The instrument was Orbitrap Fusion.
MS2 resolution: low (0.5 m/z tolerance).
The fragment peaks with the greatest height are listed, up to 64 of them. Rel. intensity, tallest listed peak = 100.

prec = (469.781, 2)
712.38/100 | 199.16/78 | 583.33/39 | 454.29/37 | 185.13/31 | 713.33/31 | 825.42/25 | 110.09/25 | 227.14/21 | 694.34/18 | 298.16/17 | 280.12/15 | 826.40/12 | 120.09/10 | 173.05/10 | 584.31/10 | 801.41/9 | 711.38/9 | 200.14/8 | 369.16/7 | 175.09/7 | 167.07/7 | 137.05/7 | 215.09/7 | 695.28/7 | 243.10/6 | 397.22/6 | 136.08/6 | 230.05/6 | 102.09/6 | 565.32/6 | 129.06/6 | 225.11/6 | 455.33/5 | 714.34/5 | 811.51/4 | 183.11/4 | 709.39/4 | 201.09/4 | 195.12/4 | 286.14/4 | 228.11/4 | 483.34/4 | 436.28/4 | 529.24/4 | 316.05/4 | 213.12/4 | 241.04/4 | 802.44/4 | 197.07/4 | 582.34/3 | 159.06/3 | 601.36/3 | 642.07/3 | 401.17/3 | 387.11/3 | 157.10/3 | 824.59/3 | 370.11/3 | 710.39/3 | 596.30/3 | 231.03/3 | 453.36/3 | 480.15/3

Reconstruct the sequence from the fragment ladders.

From precursor m/z 469.781 and charge 2+, the neutral mass comes to 937.547 Da.

Here is the y series, read from the C-terminus and starting from water plus a proton (19.018):
y ion 185.13: +166.11 = an open gap
y ion 298.16: +113.03 = L/I
y ion 397.22: +99.06 = V
y ion 454.29: +57.07 = G
y ion 583.33: +129.04 = E
y ion 712.38: +129.05 = E
y ion 825.42: +113.04 = L/I
Beyond the last y ion, up to the whole peptide (MH+): 113.13 = L/I

Combined: LLEEGVL<gap 166.11>. These steps give only the mass of each gap. L = Leu or Ile.

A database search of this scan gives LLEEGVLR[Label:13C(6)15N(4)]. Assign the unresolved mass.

166.11 = R[Label:13C(6)15N(4)] (calculated 166.109)
Its calculated mass is 937.547 Da, and the precursor gives 937.547.

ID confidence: secure
Assignments: 185.13 y1 | 298.16 y2 | 397.22 y3 | 454.29 y4 | 583.33 y5 | 712.38 y6 | 825.42 y7 | 227.14 b2 | 167.07 y1-H2O | 280.12 y2-H2O | 436.28 y4-H2O | 565.32 y5-H2O | 694.34 y6-H2O | 199.16 a2 | 455.33 y4 isotope | 584.31 y5 isotope | 713.33 y6 isotope | 826.40 y7 isotope